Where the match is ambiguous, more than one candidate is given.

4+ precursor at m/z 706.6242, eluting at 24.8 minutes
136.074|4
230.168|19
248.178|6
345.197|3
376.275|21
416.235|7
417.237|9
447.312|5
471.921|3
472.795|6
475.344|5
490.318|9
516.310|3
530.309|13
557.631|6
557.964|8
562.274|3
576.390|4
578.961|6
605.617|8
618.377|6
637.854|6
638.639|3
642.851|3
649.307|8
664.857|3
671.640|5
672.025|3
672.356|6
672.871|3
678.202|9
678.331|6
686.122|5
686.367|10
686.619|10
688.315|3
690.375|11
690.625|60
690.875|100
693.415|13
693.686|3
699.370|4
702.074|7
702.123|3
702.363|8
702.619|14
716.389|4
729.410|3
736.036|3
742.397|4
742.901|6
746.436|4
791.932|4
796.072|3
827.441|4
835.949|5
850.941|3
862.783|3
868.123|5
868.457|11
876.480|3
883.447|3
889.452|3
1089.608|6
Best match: [TMT6plex]-LEK[TMT6plex]DN[Deamidated]AM[Oxidation]DRADTLEQQNK[TMT6plex] (0.90)
Monoisotopic mass: 2822.4689 Da
Precursor mass error: -0.4 ppm
Share of listed intensity explained: 53%
Protein: Tropomyosin (A4URH3)
Measured neutral mass: 2822.468 Da
Order not shown by the fragments: L1-D4, A6-D8, R9-D11, T12-E14
Fragment matches:
376.275,y1+ +K[TMT6plex]
490.318,y2+ +N
618.377,y3+ +Q
746.436,y4+ +Q
1089.608,y7+ +TLE
716.389,y10++ +RAD
472.795,b4++
530.309,b5++ +N[Deamidated]
578.961,b11+++
736.036,b15+++
729.410,y4-NH3+
690.625,precursor-CH4SO++++
702.123,precursor-H2O++++
702.363,precursor-NH3++++
230.168,whole tag
690.875,precursor-CH4SO++++ isotope
702.619,precursor-NH3++++ isotope

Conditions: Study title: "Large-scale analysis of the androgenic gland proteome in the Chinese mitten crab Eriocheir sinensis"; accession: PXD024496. Sample origin: Eriocheir sinensis. Conditions of this sample: material: androgenic gland. For digestion, trypsin was used. The fragmentation method was HCD, and the measurements were made on Q Exactive HF.